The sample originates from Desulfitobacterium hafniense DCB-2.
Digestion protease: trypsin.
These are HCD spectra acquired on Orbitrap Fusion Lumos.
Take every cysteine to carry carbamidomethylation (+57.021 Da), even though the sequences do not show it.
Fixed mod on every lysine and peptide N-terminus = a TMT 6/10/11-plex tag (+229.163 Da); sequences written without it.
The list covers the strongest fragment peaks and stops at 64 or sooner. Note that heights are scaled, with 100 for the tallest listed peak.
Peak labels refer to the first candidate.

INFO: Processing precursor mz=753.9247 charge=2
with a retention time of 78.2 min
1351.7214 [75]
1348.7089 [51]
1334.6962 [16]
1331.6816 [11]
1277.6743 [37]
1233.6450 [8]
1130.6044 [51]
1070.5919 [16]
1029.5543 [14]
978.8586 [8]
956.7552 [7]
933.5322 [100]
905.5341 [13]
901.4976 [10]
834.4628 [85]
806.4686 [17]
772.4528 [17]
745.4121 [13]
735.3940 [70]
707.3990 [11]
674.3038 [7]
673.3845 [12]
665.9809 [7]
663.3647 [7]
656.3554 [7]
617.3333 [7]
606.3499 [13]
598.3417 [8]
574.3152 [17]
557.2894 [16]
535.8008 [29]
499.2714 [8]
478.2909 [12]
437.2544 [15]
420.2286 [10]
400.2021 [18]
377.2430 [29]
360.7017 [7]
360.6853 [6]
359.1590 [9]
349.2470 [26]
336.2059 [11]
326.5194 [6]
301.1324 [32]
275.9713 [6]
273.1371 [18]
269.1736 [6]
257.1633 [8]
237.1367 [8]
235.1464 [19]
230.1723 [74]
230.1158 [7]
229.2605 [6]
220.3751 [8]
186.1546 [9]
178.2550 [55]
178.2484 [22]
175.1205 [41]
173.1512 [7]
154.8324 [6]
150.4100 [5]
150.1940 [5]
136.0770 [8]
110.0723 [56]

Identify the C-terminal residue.
Arginine [R].

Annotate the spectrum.
y1 +R	175.1205
y3 +YV	437.2544
y4 +H	574.3152
y5 +V	673.3845
y6 +V	772.4528
y7 +E	901.4976
y8 +Q	1029.5543
y9 +T	1130.6044
b1 +F	377.2430
b2 +T	478.2909
b3 +Q	606.3499
b4 +E	735.3940
b5 +V	834.4628
b6 +V	933.5322
b7 +H	1070.5919
b7^2	535.8008
b8^2 +Y	617.3333
y2-17	257.1633
y3-17	420.2286
y4-17	557.2894
y5-17	656.3554
a1	349.2470
a4	707.3990
a5	806.4686
a6	905.5341
prec-17^2	745.4121
int(TQ)	230.1158
int(VH)	237.1367
int(HY-28)	273.1371
int(HY)	301.1324
int(VVH)	336.2059
int(TQE)	359.1590
int(VHY)	400.2021
int(VVHY)	499.2714
immonium H	110.0723
immonium Y	136.0770
cleaved tag	230.1723

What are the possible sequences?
{"FTQEVVHYVR": "99%"}

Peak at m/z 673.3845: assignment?
The ion y5 accounts for m/z 673.3845: the last 5 residues (VHYVR), charge 1+.